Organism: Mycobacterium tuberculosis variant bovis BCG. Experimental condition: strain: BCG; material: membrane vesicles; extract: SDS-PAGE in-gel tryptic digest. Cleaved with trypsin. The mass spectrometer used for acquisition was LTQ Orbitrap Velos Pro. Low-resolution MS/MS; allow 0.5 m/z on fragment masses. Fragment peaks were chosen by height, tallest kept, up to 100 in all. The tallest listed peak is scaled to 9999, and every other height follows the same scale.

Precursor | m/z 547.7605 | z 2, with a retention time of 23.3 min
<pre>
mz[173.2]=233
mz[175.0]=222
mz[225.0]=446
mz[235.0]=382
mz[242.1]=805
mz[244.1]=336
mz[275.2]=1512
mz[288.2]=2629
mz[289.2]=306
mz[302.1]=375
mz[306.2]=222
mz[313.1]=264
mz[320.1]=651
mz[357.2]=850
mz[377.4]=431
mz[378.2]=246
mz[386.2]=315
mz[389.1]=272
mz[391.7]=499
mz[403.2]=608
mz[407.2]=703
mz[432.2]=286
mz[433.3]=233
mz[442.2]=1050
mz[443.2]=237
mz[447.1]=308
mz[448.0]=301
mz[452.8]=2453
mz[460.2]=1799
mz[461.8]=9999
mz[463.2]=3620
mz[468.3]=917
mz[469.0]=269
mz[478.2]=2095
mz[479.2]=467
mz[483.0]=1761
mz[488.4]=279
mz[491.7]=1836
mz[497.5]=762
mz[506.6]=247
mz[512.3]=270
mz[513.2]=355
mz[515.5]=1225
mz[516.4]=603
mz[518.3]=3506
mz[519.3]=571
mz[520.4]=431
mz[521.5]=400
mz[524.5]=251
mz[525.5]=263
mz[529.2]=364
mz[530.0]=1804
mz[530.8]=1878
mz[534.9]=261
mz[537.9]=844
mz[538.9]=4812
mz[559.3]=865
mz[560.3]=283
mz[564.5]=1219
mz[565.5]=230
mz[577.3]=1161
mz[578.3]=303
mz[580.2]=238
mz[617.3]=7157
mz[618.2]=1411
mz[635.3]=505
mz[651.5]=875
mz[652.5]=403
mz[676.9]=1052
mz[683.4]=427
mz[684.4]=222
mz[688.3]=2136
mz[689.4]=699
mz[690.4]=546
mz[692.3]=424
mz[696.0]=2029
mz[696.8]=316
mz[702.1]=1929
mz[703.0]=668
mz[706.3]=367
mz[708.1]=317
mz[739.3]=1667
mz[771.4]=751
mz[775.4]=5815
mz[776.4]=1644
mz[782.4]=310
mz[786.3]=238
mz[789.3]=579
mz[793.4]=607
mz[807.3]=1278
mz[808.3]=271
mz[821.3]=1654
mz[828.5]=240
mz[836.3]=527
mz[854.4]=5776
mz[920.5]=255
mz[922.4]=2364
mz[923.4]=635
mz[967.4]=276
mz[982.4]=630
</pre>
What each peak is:
mz,ion
173.2,b_2
175.0,y_1
288.2,y_2
302.1,b_3-H2O
320.1,b_3
386.2,y_3-NH3
389.1,b_4-H2O
403.2,y_3
407.2,b_4
452.8,y_8-H2O++
460.2,b_5-H2O
461.8,y_8++
478.2,b_5
479.2,b_5 isotope
518.3,y_4
519.3,y_4 isotope
538.9,precursor-H2O++
559.3,b_6-H2O
560.3,b_6-H2O isotope
577.3,b_6
578.3,b_6 isotope
617.3,y_5
618.2,y_5 isotope
688.3,y_6
689.4,y_6 isotope
692.3,b_7
775.4,y_7
776.4,y_7 isotope
789.3,b_8-H2O
807.3,b_8
808.3,b_8 isotope
920.5,b_9
922.4,y_8
923.4,y_8 isotope
Suggested sequence: TAM[Oxidation]SAVDDLR, probability 0.99
Formula: C43H75N13O18S
Calculated monoisotopic mass: 1093.5074 Da
Backbone bonds with an ion: 8 of 9
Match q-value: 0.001
Species: Mycobacterium tuberculosis
Measured neutral mass: 1093.506 Da
Residues the ladder does not order: T1-A2